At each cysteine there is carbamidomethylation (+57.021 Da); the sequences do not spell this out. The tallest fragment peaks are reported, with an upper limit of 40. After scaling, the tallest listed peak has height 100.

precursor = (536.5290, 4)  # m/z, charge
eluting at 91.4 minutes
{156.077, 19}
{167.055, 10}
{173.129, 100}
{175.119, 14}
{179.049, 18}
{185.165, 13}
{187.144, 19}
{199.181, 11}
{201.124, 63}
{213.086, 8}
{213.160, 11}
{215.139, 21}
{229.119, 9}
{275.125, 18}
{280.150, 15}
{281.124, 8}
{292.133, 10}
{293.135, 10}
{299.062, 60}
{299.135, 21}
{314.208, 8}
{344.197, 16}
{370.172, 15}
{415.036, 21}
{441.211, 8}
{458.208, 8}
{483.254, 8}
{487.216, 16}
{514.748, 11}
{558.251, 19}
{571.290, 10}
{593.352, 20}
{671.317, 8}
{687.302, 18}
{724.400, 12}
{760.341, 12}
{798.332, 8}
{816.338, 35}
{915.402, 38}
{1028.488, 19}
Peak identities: 156.077 y1 | 173.129 a2 | 185.165 int(IV-CO) | 187.144 int(TL-CO) | 201.124 b2 | 213.160 int(IV) | 215.139 int(TL) | 229.119 int(VE) | 275.125 y2-H2O | 281.124 int(PSN-H2O) | 293.135 y2 | 299.135 int(PSN) | 314.208 b3 | 370.172 int(PSNA) | 441.211 int(PSNAA) | 458.208 y8(2+) | 487.216 y4 | 514.748 y9(2+) | 558.251 y5 | 571.290 y10(2+) | 687.302 y6 | 798.332 y7-H2O | 816.338 y7 | 915.402 y8 | 1028.488 y9
Likeliest peptide: SILPSNAAFTLIVEEAGHHH (99%)
Modified residues: none; Formula: C96H147N27O29; Mass error: +0.5 ppm; Matched intensity: 68%; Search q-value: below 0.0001; Source protein: Lipoprotein (MXAN_6837, Q1CXB9); Location: 208-227; Observed mass: 2142.087 Da; Residues whose order the peaks leave open: S1-I2, P4-T10, G17-H18

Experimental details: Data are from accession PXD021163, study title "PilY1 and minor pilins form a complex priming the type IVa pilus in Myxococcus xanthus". Origin (species): Myxococcus xanthus DK 1622. The proteins underwent trypsin digestion. The instrument in this experiment was Q Exactive.